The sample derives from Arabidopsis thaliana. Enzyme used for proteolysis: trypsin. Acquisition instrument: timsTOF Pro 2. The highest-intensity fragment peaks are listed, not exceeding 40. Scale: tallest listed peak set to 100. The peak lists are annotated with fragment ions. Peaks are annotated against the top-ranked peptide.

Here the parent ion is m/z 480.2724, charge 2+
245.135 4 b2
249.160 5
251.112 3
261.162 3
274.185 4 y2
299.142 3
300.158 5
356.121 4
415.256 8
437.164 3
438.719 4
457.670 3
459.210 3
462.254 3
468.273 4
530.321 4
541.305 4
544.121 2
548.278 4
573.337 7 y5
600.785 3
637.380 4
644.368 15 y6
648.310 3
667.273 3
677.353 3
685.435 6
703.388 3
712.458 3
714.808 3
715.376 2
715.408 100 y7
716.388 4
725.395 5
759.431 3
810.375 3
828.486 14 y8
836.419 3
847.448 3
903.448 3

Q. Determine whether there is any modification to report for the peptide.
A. No, none.

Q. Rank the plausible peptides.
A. MIAAIDAVR
Chance of being right: 0.99

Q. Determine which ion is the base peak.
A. The signal at m/z 715.408 is annotated y7: the last 7 residues (AAIDAVR), charge 1+.

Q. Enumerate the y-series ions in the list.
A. y2, y5, y6, y7 and y8.